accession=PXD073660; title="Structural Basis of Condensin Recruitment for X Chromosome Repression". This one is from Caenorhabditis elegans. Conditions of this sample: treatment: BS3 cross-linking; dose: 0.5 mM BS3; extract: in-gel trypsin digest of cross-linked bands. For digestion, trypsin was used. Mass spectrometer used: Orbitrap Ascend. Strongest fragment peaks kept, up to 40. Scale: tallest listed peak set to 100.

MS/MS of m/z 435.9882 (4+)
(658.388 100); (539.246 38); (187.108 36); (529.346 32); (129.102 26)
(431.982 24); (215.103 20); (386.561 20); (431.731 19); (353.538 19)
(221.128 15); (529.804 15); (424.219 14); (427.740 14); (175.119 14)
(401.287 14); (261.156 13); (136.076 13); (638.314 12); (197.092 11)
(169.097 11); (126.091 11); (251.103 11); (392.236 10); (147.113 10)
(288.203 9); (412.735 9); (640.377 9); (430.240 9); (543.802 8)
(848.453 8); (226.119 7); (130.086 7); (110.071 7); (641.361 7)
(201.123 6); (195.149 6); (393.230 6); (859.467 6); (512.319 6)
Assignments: 110.071 immonium H, 129.102 y1-H2O, 130.086 y1-NH3, 136.076 immonium Y, 147.113 y1, 261.156 y2, 424.219 y3, 431.731 precursor-NH3(4+), 431.982 precursor-NH3(4+) M+1, 539.246 y4, 543.802 b9-NH3(2+), 638.314 y5, 848.453 y7
Ranking: {"(ac)-KLSQEHKPLVDYNK": "25%", "K(ac)LSQEHKPLVDYNK": "10%"}
Too few site-determining ions to place the modification firmly.
Measured neutral mass: 1739.924 Da